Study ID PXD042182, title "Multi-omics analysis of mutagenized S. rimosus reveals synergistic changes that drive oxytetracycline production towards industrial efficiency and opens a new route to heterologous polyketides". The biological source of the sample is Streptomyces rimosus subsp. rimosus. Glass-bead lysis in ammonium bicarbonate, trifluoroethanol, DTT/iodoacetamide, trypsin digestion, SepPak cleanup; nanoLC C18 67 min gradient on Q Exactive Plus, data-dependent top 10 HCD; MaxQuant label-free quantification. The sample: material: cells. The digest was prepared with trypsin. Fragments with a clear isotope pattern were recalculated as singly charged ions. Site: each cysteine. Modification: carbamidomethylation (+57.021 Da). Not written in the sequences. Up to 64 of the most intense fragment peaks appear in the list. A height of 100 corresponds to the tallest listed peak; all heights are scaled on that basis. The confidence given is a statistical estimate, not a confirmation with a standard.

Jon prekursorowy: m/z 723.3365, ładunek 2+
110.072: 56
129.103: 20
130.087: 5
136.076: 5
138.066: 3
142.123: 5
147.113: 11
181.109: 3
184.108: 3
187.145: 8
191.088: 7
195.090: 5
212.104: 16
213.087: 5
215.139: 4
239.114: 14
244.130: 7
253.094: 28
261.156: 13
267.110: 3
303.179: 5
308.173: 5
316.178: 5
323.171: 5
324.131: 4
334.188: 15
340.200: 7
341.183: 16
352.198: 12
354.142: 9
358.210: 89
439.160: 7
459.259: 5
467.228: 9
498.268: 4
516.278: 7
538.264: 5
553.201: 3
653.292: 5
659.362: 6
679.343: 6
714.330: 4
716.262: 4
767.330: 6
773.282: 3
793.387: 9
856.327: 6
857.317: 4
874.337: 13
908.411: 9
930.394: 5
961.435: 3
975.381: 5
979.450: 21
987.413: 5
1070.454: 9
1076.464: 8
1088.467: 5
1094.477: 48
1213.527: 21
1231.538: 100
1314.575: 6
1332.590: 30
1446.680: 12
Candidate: ITHDADNYGTPNK
Match confidence: secure
Modifications: none
Molecular formula: C61H92N18O23
Monoisotopic mass: 1444.6583 Da
Precursor mass error: +0.1 ppm
Explained intensity: 86%
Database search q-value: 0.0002
Taxon: Streptomyces rimosus
Observed mass: 1444.658 Da
Annotation:
ion	m/z
immonium H	110.072
y1-H2O	129.103
y1-NH3	130.087
immonium Y	136.076
y1	147.113
int PN-CO	184.108
a2	187.145
int PN	212.104
b2	215.139
int TH	239.114
y2-NH3	244.130
int HD	253.094
y2	261.156
int HDA	324.131
b3-H2O	334.188
y3-H2O	340.200
y3-NH3	341.183
b3	352.198
int THD	354.142
y3	358.210
int HDAD	439.160
y4	459.259
b4	467.228
y5-H2O	498.268
y5	516.278
b5	538.264
b6	653.292
y6	679.343
p-H2O++	714.330
b7	767.330
y7	793.387
y8	908.411
b8	930.394
y9-H2O	961.435
y9	979.450
b9	987.413
b10-H2O	1070.454
y10-H2O	1076.464
b10	1088.467
y10	1094.477
y11-H2O	1213.527
y11	1231.538
y12-H2O	1314.575
y12	1332.590